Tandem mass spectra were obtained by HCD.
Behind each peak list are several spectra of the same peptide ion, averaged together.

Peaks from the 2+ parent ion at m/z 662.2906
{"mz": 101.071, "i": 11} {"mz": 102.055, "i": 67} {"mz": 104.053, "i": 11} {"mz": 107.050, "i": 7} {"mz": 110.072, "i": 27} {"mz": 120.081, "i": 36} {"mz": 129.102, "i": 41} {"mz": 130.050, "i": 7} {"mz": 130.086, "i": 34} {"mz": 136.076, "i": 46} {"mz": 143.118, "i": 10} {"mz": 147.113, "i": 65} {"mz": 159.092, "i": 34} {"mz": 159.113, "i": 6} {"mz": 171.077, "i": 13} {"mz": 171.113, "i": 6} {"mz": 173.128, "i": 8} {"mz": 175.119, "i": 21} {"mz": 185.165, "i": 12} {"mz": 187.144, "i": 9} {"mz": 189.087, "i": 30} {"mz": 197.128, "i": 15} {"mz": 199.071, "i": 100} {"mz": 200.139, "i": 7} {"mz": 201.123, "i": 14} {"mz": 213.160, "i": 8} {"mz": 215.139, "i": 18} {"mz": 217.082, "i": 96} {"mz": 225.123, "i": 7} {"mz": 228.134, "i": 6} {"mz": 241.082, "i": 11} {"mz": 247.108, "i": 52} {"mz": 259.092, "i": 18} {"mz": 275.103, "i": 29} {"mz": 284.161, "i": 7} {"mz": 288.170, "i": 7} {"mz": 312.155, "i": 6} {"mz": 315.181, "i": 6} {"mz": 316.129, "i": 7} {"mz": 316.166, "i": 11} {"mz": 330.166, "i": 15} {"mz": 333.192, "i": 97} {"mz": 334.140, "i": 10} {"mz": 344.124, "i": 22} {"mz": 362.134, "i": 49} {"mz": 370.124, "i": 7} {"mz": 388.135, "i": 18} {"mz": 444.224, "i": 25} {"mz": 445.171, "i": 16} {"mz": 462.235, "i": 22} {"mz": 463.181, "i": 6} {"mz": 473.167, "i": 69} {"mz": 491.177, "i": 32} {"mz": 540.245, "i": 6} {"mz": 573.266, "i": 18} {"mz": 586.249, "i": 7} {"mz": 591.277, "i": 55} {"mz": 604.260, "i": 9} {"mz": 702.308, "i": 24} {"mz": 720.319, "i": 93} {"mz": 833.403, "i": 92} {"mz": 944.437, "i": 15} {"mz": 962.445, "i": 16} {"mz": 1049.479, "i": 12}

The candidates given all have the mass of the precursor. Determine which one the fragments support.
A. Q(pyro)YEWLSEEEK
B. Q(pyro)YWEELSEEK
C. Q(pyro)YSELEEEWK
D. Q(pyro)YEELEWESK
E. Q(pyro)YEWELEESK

Choose C, Q(pyro)YSELEEEWK. For the b and y ions, the match counts are 3 for A, 3 for B, 12 for C, 3 for D and 3 for E.

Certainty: near certain
Matched peaks: 102.055: Imm-E, 129.102: y1-H2O+, 130.086: y1-NH3+, 136.076: Imm-Y, 147.113: y1+, 159.092: Imm-W, 189.087: internal-SE-CO, 199.071: internal-SE-H2O, 217.082: internal-SE, 241.082: internal-EE-H2O, 247.108: a2+, 259.092: internal-EE, 275.103: b2+, 312.155: internal-SEL-H2O, 315.181: y2-H2O+, 316.129: internal-EW, 316.166: y2-NH3+, 330.166: internal-SEL, 333.192: y2+, 334.140: a3+, 344.124: b3-H2O+, 362.134: b3+, 370.124: internal-EEE-H2O, 388.135: internal-EEE, 444.224: y3-H2O+, 445.171: internal-EEW, 462.235: y3+, 463.181: a4+, 473.167: b4-H2O+, 491.177: b4+, 573.266: y4-H2O+, 586.249: b5-H2O+, 591.277: y4+, 604.260: b5+, 702.308: y5-H2O+, 720.319: y5+, 833.403: y6+, 944.437: y7-H2O+, 962.445: y7+, 1049.479: y8+